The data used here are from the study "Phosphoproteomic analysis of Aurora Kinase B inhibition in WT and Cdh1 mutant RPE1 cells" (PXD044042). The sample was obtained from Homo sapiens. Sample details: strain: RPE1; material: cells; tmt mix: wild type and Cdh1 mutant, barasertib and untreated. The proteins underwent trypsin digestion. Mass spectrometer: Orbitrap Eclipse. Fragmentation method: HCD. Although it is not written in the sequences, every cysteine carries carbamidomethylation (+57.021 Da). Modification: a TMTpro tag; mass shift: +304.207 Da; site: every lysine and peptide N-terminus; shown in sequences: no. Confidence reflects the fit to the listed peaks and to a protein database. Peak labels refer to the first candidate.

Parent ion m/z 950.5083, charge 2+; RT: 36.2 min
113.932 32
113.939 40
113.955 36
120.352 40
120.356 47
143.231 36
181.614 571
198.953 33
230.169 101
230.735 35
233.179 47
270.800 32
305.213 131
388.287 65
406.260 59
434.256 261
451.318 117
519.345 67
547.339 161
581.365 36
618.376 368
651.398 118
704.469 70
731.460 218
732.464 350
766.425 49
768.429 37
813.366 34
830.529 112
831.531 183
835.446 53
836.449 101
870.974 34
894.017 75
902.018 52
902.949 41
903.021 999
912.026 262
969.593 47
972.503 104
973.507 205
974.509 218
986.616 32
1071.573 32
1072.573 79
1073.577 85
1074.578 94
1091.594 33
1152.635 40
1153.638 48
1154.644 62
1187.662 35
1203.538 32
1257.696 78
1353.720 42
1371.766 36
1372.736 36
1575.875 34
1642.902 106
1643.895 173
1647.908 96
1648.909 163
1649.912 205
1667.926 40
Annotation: y(1) 451.318, y(3) 651.398, y(4) 766.425, b(1) 434.256, b(2) 547.339, b(3) 618.376, b(4) 731.460, b(5) 830.529, y(5)-H3PO4 835.446, y(6)-H3PO4 972.503, y(7)-H3PO4 1071.573, a(1) 406.260, a(2) 519.345, whole tag 305.213
Top hit: EIAIVHS(+79.97)DAEK, probability 0.99
Molecular formula: C68[13C]14H137N16[15N]4O28P
Theoretical neutral mass: 1899.0000 Da
Share of listed intensity explained: 25%
Source protein: Pinin (PNN, Q9H307)
Location: 341-351
Species: Homo sapiens
Order not shown by the fragments: H6-S7, A9-E10